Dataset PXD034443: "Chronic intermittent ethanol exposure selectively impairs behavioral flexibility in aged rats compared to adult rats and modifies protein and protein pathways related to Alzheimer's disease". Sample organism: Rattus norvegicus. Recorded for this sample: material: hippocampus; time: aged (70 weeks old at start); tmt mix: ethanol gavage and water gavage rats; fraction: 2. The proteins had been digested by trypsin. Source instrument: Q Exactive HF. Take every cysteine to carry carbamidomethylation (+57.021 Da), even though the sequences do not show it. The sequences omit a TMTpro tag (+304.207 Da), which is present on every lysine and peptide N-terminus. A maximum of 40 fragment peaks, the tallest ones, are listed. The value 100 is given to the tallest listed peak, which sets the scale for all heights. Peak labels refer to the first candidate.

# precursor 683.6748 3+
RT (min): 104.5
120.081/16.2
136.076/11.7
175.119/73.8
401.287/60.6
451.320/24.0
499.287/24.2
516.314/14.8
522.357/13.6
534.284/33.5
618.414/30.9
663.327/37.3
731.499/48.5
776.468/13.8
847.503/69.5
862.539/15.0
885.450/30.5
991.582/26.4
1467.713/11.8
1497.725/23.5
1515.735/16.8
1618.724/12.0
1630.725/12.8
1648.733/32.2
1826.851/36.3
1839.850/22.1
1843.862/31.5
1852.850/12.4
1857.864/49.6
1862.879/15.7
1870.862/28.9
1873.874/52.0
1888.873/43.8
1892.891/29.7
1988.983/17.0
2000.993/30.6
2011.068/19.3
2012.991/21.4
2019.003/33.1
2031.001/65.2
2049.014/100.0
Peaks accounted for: 2049.014 -> parent; 175.119 -> y1; 847.503 -> y7; 401.287 -> y3; 1857.864 -> b14-NH3; 663.327 -> b3; 534.284 -> b2; 1648.733 -> b12; 499.287 -> y4-NH3; 1497.725 -> y13-H2O; 1515.735 -> y13; 120.081 -> Imm-F; 516.314 -> y4; 776.468 -> y6; 1630.725 -> b12-H2O
Plausible peptides:
* NDEVSSLDAFLDLIR with a calcium ion in place of two protons (+37.947 Da) (unlocalised), 0.90